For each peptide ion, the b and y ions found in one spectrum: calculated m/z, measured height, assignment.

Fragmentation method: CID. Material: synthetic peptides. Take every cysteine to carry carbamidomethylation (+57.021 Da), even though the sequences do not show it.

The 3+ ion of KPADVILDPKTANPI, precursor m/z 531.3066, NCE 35
-----
Masse 226.155 Int. 1 (b2)
Masse 229.155 Int. 11 (y2)
Masse 256.147 Int. 1 (b5^2+)
Masse 297.192 Int. 1 (b3)
Masse 312.689 Int. 1 (b6^2+)
Masse 322.192 Int. 1 (y6^2+)
Masse 343.198 Int. 1 (y3)
Masse 369.231 Int. 1 (b7^2+)
Masse 370.719 Int. 3 (y7^2+)
Masse 412.219 Int. 1 (b4)
Masse 414.235 Int. 1 (y4)
Masse 426.745 Int. 7 (b8^2+)
Masse 428.232 Int. 1 (y8^2+)
Masse 475.271 Int. 1 (b9^2+)
Masse 484.774 Int. 2 (y9^2+)
Masse 511.287 Int. 2 (b5)
Masse 515.282 Int. 1 (y5)
Masse 539.319 Int. 1 (b10^2+)
Masse 541.316 Int. 1 (y10^2+)
Masse 589.843 Int. 1 (b11^2+)
Masse 590.850 Int. 1 (y11^2+)
Masse 624.372 Int. 4 (b6)
Masse 625.361 Int. 5 (b12^2+)
Masse 643.377 Int. 1 (y6)
Masse 648.364 Int. 1 (y12^2+)
Masse 682.383 Int. 100 (b13^2+)
Masse 730.909 Int. 2 (b14^2+)
Masse 737.456 Int. 1 (b7)
Masse 740.430 Int. 4 (y7)
Masse 852.483 Int. 4 (b8)
Masse 855.457 Int. 2 (y8)
Masse 949.535 Int. 1 (b9)
Masse 968.541 Int. 1 (y9)
Masse 1077.630 Int. 1 (b10)
Masse 1178.678 Int. 1 (b11)
Masse 1295.721 Int. 1 (y12)
-----

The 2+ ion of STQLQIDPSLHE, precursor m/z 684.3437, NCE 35
-----
Masse 285.119 Int. 5 (y2)
Masse 317.146 Int. 9 (b3)
Masse 349.161 Int. 1 (y6^2+)
Masse 398.203 Int. 2 (y3)
Masse 430.230 Int. 24 (b4)
Masse 469.733 Int. 1 (y8^2+)
Masse 485.235 Int. 5 (y4)
Masse 526.275 Int. 1 (y9^2+)
Masse 558.288 Int. 24 (b5)
Masse 582.288 Int. 100 (y5)
Masse 590.304 Int. 29 (y10^2+)
Masse 610.817 Int. 11 (b11^2+)
Masse 640.828 Int. 2 (y11^2+)
Masse 671.372 Int. 31 (b6)
Masse 697.315 Int. 85 (y6)
Masse 786.399 Int. 41 (b7)
Masse 810.399 Int. 72 (y7)
Masse 883.452 Int. 2 (b8)
Masse 938.458 Int. 43 (y8)
Masse 970.484 Int. 1 (b9)
Masse 1051.542 Int. 26 (y9)
Masse 1083.568 Int. 5 (b10)
Masse 1179.600 Int. 2 (y10)
Masse 1220.627 Int. 1 (b11)
Masse 1280.648 Int. 1 (y11)
-----

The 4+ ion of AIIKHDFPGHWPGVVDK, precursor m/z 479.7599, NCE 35
-----
Masse 147.113 Int. 2 (y1)
Masse 181.108 Int. 1 (y3^2+)
Masse 185.128 Int. 12 (b2)
Masse 188.460 Int. 1 (b5^3+)
Masse 259.153 Int. 1 (y5^2+)
Masse 262.140 Int. 2 (y2)
Masse 282.187 Int. 2 (b5^2+)
Masse 298.213 Int. 2 (b3)
Masse 307.679 Int. 38 (y6^2+)
Masse 313.168 Int. 1 (y8^3+)
Masse 327.184 Int. 1 (b9^3+)
Masse 332.175 Int. 1 (y9^3+)
Masse 339.700 Int. 7 (b6^2+)
Masse 361.208 Int. 4 (y3)
Masse 364.526 Int. 13 (y10^3+)
Masse 372.870 Int. 2 (b10^3+)
Masse 400.719 Int. 10 (y7^2+)
Masse 413.235 Int. 39 (b7^2+)
Masse 413.549 Int. 39 (y11^3+)
Masse 434.896 Int. 45 (b11^3+)
Masse 460.277 Int. 8 (y4)
Masse 461.761 Int. 6 (b8^2+)
Masse 467.247 Int. 7 (b12^3+)
Masse 469.248 Int. 7 (y8^2+)
Masse 486.254 Int. 1 (b13^3+)
Masse 490.272 Int. 1 (b9^2+)
Masse 497.577 Int. 4 (y13^3+)
Masse 497.759 Int. 4 (y9^2+)
Masse 517.298 Int. 7 (y5)
Masse 519.277 Int. 3 (b14^3+)
Masse 540.276 Int. 5 (y14^3+)
Masse 546.285 Int. 99 (y10^2+)
Masse 558.801 Int. 91 (b10^2+)
Masse 563.366 Int. 1 (b5)
Masse 577.970 Int. 100 (y15^3+)
Masse 590.642 Int. 14 (b16^3+)
Masse 614.351 Int. 56 (y6)
Masse 615.665 Int. 19 (y16^3+)
Masse 619.819 Int. 17 (y11^2+)
Masse 651.841 Int. 33 (b11^2+)
Masse 677.333 Int. 9 (y12^2+)
Masse 678.393 Int. 9 (b6)
Masse 728.878 Int. 4 (b13^2+)
Masse 745.862 Int. 17 (y13^2+)
Masse 778.412 Int. 13 (b14^2+)
Masse 800.430 Int. 4 (y7)
Masse 809.910 Int. 1 (y14^2+)
Masse 825.462 Int. 5 (b7)
Masse 885.460 Int. 1 (b16^2+)
Masse 937.489 Int. 1 (y8)
Masse 979.536 Int. 1 (b9)
Masse 994.510 Int. 1 (y9)
Masse 1091.563 Int. 1 (y10)
Masse 1116.595 Int. 1 (b10)
Masse 1238.632 Int. 1 (y11)
-----

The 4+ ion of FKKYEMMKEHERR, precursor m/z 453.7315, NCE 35
-----
Masse 138.589 Int. 1 (b2^2+)
Masse 166.114 Int. 15 (y2^2+)
Masse 175.119 Int. 14 (y1)
Masse 202.636 Int. 2 (b3^2+)
Masse 276.171 Int. 17 (b2)
Masse 276.476 Int. 17 (b6^3+)
Masse 284.168 Int. 2 (b4^2+)
Masse 285.491 Int. 1 (y6^3+)
Masse 299.164 Int. 37 (y4^2+)
Masse 320.156 Int. 1 (b7^3+)
Masse 329.171 Int. 5 (y7^3+)
Masse 331.220 Int. 10 (y2)
Masse 348.689 Int. 4 (b5^2+)
Masse 362.854 Int. 1 (b8^3+)
Masse 363.686 Int. 11 (y5^2+)
Masse 372.852 Int. 56 (y8^3+)
Masse 404.266 Int. 16 (b3)
Masse 414.210 Int. 5 (b6^2+)
Masse 415.866 Int. 4 (y9^3+)
Masse 427.733 Int. 40 (y6^2+)
Masse 460.263 Int. 2 (y3)
Masse 470.220 Int. 1 (y10^3+)
Masse 479.730 Int. 3 (b7^2+)
Masse 543.777 Int. 4 (b8^2+)
Masse 558.774 Int. 68 (y8^2+)
Masse 567.329 Int. 3 (b4)
Masse 597.322 Int. 3 (y4)
Masse 608.299 Int. 17 (b9^2+)
Masse 623.295 Int. 21 (y9^2+)
Masse 676.828 Int. 2 (b10^2+)
Masse 696.372 Int. 19 (b5)
Masse 704.827 Int. 100 (y10^2+)
Masse 726.364 Int. 1 (y5)
Masse 741.349 Int. 12 (b11^2+)
Masse 768.874 Int. 21 (y11^2+)
Masse 827.412 Int. 2 (b6)
Masse 854.459 Int. 1 (y6)
Masse 958.453 Int. 1 (b7)
Masse 1086.547 Int. 1 (b8)
Masse 1116.540 Int. 1 (y8)
-----

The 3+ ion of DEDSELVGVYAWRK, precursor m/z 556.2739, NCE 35
-----
Masse 245.077 Int. 13 (b2)
Masse 245.150 Int. 13 (y3^2+)
Masse 280.669 Int. 1 (y4^2+)
Masse 303.214 Int. 1 (y2)
Masse 360.104 Int. 3 (b3)
Masse 362.200 Int. 1 (y5^2+)
Masse 440.245 Int. 6 (y7^2+)
Masse 447.136 Int. 1 (b4)
Masse 489.293 Int. 2 (y3)
Masse 489.780 Int. 8 (y8^2+)
Masse 546.322 Int. 13 (y9^2+)
Masse 560.330 Int. 1 (y4)
Masse 576.178 Int. 1 (b5)
Masse 610.843 Int. 10 (y10^2+)
Masse 654.359 Int. 34 (y11^2+)
Masse 689.262 Int. 1 (b6)
Masse 711.872 Int. 100 (y12^2+)
Masse 723.394 Int. 1 (y5)
Masse 760.854 Int. 1 (b13^2+)
Masse 788.331 Int. 1 (b7)
Masse 822.462 Int. 1 (y6)
Masse 845.352 Int. 1 (b8)
Masse 879.484 Int. 1 (y7)
Masse 944.421 Int. 1 (b9)
Masse 978.552 Int. 1 (y8)
Masse 1178.521 Int. 1 (b11)
-----

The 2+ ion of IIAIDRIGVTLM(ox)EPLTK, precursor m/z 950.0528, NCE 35
-----
Masse 298.213 Int. 5 (b3)
Masse 361.245 Int. 3 (y3)
Masse 411.297 Int. 4 (b4)
Masse 458.297 Int. 72 (y4)
Masse 476.303 Int. 1 (b9^2+)
Masse 524.291 Int. 5 (y9^2+)
Masse 526.324 Int. 6 (b5)
Masse 583.369 Int. 3 (b11^2+)
Masse 587.340 Int. 15 (y5)
Masse 609.344 Int. 5 (y11^2+)
Masse 682.425 Int. 27 (b6)
Masse 687.395 Int. 54 (y12^2+)
Masse 721.408 Int. 8 (b13^2+)
Masse 734.375 Int. 20 (y6)
Masse 769.934 Int. 12 (b14^2+)
Masse 795.509 Int. 34 (b7)
Masse 801.450 Int. 18 (y14^2+)
Masse 826.476 Int. 10 (b15^2+)
Masse 836.969 Int. 27 (y15^2+)
Masse 847.459 Int. 23 (y7)
Masse 852.530 Int. 28 (b8)
Masse 893.511 Int. 27 (y16^2+)
Masse 951.599 Int. 14 (b9)
Masse 1047.575 Int. 10 (y9)
Masse 1052.646 Int. 28 (b10)
Masse 1104.597 Int. 23 (y10)
Masse 1165.730 Int. 48 (b11)
Masse 1217.681 Int. 11 (y11)
Masse 1312.766 Int. 33 (b12)
Masse 1373.782 Int. 15 (y12)
Masse 1441.808 Int. 100 (b13)
Masse 1488.809 Int. 7 (y13)
Masse 1538.861 Int. 2 (b14)
Masse 1601.893 Int. 2 (y14)
Masse 1651.945 Int. 27 (b15)
Masse 1672.930 Int. 4 (y15)
Masse 1752.993 Int. 14 (b16)
Masse 1786.014 Int. 1 (y16)
-----

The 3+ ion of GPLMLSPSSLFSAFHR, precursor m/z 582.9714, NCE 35
-----
Masse 155.081 Int. 1 (b2)
Masse 175.119 Int. 1 (y1)
Masse 230.127 Int. 1 (y3^2+)
Masse 265.645 Int. 1 (y4^2+)
Masse 268.166 Int. 8 (b3)
Masse 309.161 Int. 1 (y5^2+)
Masse 312.178 Int. 1 (y2)
Masse 382.696 Int. 2 (y6^2+)
Masse 399.206 Int. 8 (b4)
Masse 439.238 Int. 1 (y7^2+)
Masse 459.246 Int. 3 (y3)
Masse 482.754 Int. 2 (y8^2+)
Masse 512.290 Int. 15 (b5)
Masse 526.270 Int. 5 (y9^2+)
Masse 530.283 Int. 3 (y4)
Masse 574.796 Int. 27 (y10^2+)
Masse 599.322 Int. 2 (b6)
Masse 617.315 Int. 4 (y5)
Masse 618.312 Int. 69 (y11^2+)
Masse 674.854 Int. 100 (y12^2+)
Masse 696.375 Int. 1 (b7)
Masse 740.374 Int. 78 (y13^2+)
Masse 764.384 Int. 4 (y6)
Masse 783.407 Int. 1 (b8)
Masse 786.898 Int. 1 (b15^2+)
Masse 796.916 Int. 36 (y14^2+)
Masse 845.443 Int. 1 (y15^2+)
Masse 870.439 Int. 1 (b9)
Masse 877.468 Int. 1 (y7)
Masse 964.500 Int. 1 (y8)
Masse 983.523 Int. 1 (b10)
Masse 1051.532 Int. 1 (y9)
Masse 1130.591 Int. 1 (b11)
Masse 1148.585 Int. 1 (y10)
Masse 1235.617 Int. 1 (y11)
Masse 1348.701 Int. 1 (y12)
-----

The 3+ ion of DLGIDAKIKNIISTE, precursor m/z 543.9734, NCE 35
-----
Masse 229.118 Int. 12 (b2)
Masse 249.108 Int. 4 (y2)
Masse 286.140 Int. 3 (b3)
Masse 336.140 Int. 4 (y3)
Masse 357.195 Int. 1 (b7^2+)
Masse 399.224 Int. 4 (b4)
Masse 402.727 Int. 1 (y7^2+)
Masse 449.224 Int. 2 (y4)
Masse 459.269 Int. 1 (y8^2+)
Masse 477.785 Int. 1 (b9^2+)
Masse 514.251 Int. 2 (b5)
Masse 523.316 Int. 1 (y9^2+)
Masse 534.806 Int. 1 (b10^2+)
Masse 558.835 Int. 3 (y10^2+)
Masse 562.308 Int. 1 (y5)
Masse 585.288 Int. 1 (b6)
Masse 591.348 Int. 2 (b11^2+)
Masse 616.348 Int. 11 (y11^2+)
Masse 647.890 Int. 13 (b12^2+)
Masse 672.890 Int. 4 (y12^2+)
Masse 676.351 Int. 1 (y6)
Masse 691.406 Int. 13 (b13^2+)
Masse 701.401 Int. 100 (y13^2+)
Masse 713.383 Int. 1 (b7)
Masse 741.930 Int. 28 (b14^2+)
Masse 757.943 Int. 1 (y14^2+)
Masse 804.446 Int. 1 (y7)
Masse 826.467 Int. 1 (b8)
Masse 917.530 Int. 1 (y8)
Masse 954.562 Int. 1 (b9)
Masse 1045.625 Int. 1 (y9)
Masse 1068.605 Int. 1 (b10)
Masse 1116.662 Int. 1 (y10)
Masse 1181.689 Int. 1 (b11)
-----

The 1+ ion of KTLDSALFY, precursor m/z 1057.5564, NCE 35
-----
Masse 329.150 Int. 1 (y2)
Masse 343.234 Int. 1 (b3)
Masse 442.234 Int. 1 (y3)
Masse 458.261 Int. 14 (b4)
Masse 513.271 Int. 1 (y4)
Masse 545.293 Int. 4 (b5)
Masse 600.303 Int. 2 (y5)
Masse 616.330 Int. 16 (b6)
Masse 715.330 Int. 1 (y6)
Masse 729.414 Int. 57 (b7)
Masse 828.414 Int. 1 (y7)
Masse 876.483 Int. 100 (b8)
Masse 929.461 Int. 1 (y8)
-----

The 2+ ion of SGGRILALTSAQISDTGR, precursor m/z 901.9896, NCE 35
-----
Masse 333.188 Int. 43 (y3)
Masse 358.183 Int. 7 (b4)
Masse 448.215 Int. 2 (y4)
Masse 471.267 Int. 3 (b5)
Masse 514.298 Int. 1 (b11^2+)
Masse 518.257 Int. 2 (y10^2+)
Masse 535.247 Int. 4 (y5)
Masse 578.328 Int. 1 (b12^2+)
Masse 584.352 Int. 5 (b6)
Masse 610.318 Int. 2 (y12^2+)
Masse 634.870 Int. 1 (b13^2+)
Masse 648.331 Int. 4 (y6)
Masse 655.389 Int. 7 (b7)
Masse 666.859 Int. 1 (y13^2+)
Masse 678.386 Int. 1 (b14^2+)
Masse 723.402 Int. 2 (y14^2+)
Masse 768.473 Int. 9 (b8)
Masse 776.390 Int. 4 (y7)
Masse 786.423 Int. 3 (b16^2+)
Masse 801.452 Int. 3 (y15^2+)
Masse 829.963 Int. 6 (y16^2+)
Masse 847.427 Int. 9 (y8)
Masse 858.474 Int. 4 (y17^2+)
Masse 869.520 Int. 31 (b9)
Masse 934.459 Int. 12 (y9)
Masse 956.552 Int. 4 (b10)
Masse 1027.589 Int. 8 (b11)
Masse 1035.506 Int. 23 (y10)
Masse 1148.591 Int. 19 (y11)
Masse 1155.648 Int. 11 (b12)
Masse 1219.628 Int. 24 (y12)
Masse 1268.732 Int. 11 (b13)
Masse 1332.712 Int. 15 (y13)
Masse 1355.764 Int. 4 (b14)
Masse 1445.796 Int. 13 (y14)
Masse 1470.791 Int. 100 (b15)
Masse 1571.839 Int. 1 (b16)
Masse 1601.897 Int. 1 (y15)
Masse 1628.860 Int. 5 (b17)
-----